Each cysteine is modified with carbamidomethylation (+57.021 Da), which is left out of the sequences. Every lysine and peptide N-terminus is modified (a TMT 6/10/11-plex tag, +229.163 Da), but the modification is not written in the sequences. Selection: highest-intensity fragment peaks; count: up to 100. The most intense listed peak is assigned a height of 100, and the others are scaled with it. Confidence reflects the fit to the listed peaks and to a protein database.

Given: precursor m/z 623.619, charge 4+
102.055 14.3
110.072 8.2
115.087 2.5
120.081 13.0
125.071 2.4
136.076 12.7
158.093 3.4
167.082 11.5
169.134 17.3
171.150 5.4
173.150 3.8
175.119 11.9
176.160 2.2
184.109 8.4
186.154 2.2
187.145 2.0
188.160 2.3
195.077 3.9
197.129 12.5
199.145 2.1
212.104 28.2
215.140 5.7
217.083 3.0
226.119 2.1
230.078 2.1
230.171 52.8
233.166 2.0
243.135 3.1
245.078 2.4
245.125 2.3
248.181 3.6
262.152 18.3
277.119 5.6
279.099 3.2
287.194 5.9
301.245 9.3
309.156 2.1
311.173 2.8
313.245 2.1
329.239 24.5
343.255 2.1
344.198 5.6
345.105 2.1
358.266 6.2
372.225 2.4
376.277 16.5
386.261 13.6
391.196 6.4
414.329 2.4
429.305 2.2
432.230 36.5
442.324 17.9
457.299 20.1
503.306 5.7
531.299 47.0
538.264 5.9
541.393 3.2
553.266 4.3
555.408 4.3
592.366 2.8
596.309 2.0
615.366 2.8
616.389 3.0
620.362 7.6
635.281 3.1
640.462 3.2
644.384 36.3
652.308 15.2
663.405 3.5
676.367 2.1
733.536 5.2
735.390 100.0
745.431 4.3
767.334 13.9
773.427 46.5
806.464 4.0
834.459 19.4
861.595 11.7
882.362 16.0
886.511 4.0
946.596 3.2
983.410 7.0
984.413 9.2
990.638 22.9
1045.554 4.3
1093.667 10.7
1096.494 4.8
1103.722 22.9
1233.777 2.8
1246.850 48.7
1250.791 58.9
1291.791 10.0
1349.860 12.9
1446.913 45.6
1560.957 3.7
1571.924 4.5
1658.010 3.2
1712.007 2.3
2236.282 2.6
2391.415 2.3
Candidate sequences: {"GVAYDVPNPVFLEQKK": "99%"}
Mods: only the fixed ones
Chemical formula: C108[13C]12H190N23[15N]3O30
Explained intensity: 44%
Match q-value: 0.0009
Source protein: Lanosterol 14-alpha demethylase (CYP51A1, Q16850)
Species: Homo sapiens
Residues whose order the peaks leave open: none
Fragment ions:
376.277  y1
733.536  y2
861.595  y3
990.638  y4
1103.722  y5
1250.791  y6
1349.860  y7
1446.913  y8
1560.957  y9
1658.010  y10
287.194  b1
386.261  b2
457.299  b3
620.362  b4
735.390  b5
834.459  b6
1045.554  b8
358.266  a2
429.305  a3
592.366  a4
806.464  a6
309.156  int(PNP)
311.173  int(VPN)
344.198  int(PVF)
615.366  int(EQK)
102.055  immonium E
120.081  immonium F
136.076  immonium Y
230.171  intact tag

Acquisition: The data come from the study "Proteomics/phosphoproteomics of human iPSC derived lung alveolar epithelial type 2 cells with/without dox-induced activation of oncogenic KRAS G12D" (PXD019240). Sample: Homo sapiens. Recorded for this sample: strain: iPSC line with NKX2-1 GFP and SFTPC tdTomato reporters; material: iPSC-derived alveolar epithelial type 2 cells; genotype: doxycycline-inducible KRAS G12D in AAVS1; extract: whole proteome; tmt mix: doxycycline vs vehicle. Cleaved with trypsin. Instrument of acquisition: Q Exactive HF-X. Where isotope peaks gave a fragment's charge, it was converted to its singly charged m/z.